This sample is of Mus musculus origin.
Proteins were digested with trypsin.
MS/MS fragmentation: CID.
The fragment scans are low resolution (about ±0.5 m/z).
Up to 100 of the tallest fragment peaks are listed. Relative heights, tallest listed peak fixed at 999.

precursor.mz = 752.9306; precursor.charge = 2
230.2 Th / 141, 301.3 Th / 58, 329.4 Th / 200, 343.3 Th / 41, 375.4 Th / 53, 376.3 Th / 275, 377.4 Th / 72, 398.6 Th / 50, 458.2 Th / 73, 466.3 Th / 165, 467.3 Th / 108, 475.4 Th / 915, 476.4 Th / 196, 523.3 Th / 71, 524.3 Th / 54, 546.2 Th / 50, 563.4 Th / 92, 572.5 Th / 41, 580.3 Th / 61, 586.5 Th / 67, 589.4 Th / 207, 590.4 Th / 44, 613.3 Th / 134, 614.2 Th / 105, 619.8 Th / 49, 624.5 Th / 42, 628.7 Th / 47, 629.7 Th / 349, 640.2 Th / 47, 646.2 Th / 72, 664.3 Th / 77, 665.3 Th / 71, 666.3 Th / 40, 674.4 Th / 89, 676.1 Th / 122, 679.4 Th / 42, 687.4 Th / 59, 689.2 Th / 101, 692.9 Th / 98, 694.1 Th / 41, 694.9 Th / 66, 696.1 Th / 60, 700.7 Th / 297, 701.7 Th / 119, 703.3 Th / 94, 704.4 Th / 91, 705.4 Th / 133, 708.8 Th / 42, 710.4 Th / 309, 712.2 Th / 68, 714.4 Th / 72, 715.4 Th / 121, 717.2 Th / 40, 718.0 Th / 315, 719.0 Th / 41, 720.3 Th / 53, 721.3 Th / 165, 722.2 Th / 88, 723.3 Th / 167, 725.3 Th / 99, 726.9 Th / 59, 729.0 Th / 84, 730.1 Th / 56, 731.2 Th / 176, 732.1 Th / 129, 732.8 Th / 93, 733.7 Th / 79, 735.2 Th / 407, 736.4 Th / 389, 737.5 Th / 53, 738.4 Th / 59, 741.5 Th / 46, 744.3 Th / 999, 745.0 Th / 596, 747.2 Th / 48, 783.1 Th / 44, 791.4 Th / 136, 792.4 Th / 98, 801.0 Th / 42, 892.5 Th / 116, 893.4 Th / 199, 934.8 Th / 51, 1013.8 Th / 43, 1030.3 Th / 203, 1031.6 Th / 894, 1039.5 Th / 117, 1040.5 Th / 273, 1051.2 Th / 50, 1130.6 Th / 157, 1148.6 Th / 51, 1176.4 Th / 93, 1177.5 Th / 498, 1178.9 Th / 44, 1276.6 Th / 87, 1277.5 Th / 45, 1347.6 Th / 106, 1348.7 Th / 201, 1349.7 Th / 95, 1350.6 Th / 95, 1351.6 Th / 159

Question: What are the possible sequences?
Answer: [+229.1629]-VHFTSNDVK[+229.1629] - 0.99

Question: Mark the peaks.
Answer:
744.3,precursor-H2O^2
475.4,y_2
376.3,y_1
476.4,y_2 M+1
466.3,b_2
791.4,y_5
613.3,b_3
1039.5,y_7
892.5,y_6
704.4,y_4
714.4,b_4
377.4,y_1 M+1
687.4,y_4-NH3
301.3,a_1
590.4,y_3

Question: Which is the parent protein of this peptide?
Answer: Coxsackievirus and adenovirus receptor homolog (Cxadr, P97792), residues 91 to 99.

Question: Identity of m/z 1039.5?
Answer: m/z 1039.5 is labelled y_7, which refers to the last 7 residues (FTSNDVK), charge 1+.